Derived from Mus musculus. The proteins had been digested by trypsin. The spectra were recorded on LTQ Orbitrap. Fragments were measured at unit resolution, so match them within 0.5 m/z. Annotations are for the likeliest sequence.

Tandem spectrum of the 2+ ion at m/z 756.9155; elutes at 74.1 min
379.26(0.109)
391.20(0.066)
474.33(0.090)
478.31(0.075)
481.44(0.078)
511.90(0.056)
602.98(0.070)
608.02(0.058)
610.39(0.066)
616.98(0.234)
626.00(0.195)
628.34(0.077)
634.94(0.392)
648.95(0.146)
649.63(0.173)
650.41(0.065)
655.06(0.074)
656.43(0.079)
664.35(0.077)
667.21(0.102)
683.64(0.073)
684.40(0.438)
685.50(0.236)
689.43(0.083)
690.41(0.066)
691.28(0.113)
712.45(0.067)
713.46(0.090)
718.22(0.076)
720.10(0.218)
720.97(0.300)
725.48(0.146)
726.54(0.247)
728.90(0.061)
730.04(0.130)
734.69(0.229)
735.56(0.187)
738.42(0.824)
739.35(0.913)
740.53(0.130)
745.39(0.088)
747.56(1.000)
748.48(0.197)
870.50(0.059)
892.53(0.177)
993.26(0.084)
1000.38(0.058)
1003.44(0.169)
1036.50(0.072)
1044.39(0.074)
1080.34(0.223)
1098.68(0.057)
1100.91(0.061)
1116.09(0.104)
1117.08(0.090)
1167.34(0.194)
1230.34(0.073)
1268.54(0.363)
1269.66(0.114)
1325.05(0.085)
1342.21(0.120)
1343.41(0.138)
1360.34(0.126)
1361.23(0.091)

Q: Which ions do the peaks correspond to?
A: 747.56 is parent-H2O++, 634.94 is y11++, 1268.54 is y11, 1080.34 is y9, 1167.34 is y10, 892.53 is y7, 1343.41 is b12-NH3, 1269.66 is y11 isotope, 379.26 is y3, 993.26 is y8, 664.35 is y5, 718.22 is b7-NH3, 478.31 is y4, 1230.34 is b11-NH3

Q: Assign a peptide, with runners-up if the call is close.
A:
- LMTSSTNNWVLIK[Label:13C(6)] - very strong, 99%